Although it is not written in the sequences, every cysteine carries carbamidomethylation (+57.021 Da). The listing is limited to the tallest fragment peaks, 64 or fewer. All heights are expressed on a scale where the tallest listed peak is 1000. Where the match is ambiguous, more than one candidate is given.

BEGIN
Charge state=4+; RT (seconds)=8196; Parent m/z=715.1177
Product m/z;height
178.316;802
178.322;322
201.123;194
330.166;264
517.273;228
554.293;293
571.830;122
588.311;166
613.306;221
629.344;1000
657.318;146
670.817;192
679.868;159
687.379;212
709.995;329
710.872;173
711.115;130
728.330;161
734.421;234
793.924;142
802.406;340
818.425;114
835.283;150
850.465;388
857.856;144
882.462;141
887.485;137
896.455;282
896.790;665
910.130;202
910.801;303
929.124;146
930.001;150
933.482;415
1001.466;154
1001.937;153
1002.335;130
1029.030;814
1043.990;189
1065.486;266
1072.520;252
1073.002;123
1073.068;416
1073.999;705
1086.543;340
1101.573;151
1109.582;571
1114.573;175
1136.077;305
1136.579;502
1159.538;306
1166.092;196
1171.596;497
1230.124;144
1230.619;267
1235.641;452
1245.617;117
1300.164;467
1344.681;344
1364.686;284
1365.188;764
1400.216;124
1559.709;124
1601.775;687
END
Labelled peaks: y7 (818.43) | y20^2+ (1109.58) | z4 (517.27) | z5 +A (588.31) | z6 +V (687.38) | z7 +D (802.41) | z10^2+ +VLK (571.83) | z11^2+ +D (629.34) | z12^2+ +T (679.87) | z14^2+ +LD (793.92) | z15^2+ +L (850.47) | z20^2+ (1101.57) | z21^2+ +E (1166.09) | z22^2+ +Q (1230.12) | z24^3+ +DI (896.46) | c6 (657.32) | c9 +WAS (1001.47) | c11 +TG (1159.54) | c15 (1601.78) | c19^2+ (1029.03) | c20^2+ +D (1086.54) | c21^2+ +V (1136.08) | c22^2+ +A (1171.60) | c23^2+ +K (1235.64) | c24^2+ +E (1300.16) | c25^2+ +E (1364.69) | c25^3+ (910.13) | int LDT (330.17) | z24^3+ M+1 (896.79) | c21^2+ M+1 (1136.58) | z22^2+ M+1 (1230.62) | c25^2+ M+1 (1365.19)
Match: GPDIQEWASTGLLDTDVLKDVAKEEK
Chance of being right: 0.99
Alternatives: none close
Bond coverage: 17 of 25 | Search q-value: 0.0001 | Stretches of unproven order: G1-P2, D3-I4, W7-S9, T10-G11, L13-D14, V17-K19

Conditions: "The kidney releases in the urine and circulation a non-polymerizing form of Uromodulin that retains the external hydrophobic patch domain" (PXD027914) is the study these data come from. Sample details: organism: Homo sapiens; method: Orbitrap Fusion Lumos, trypsin digest, EThcD. The protease here was trypsin. Spectra were acquired by EThcD fragmentation.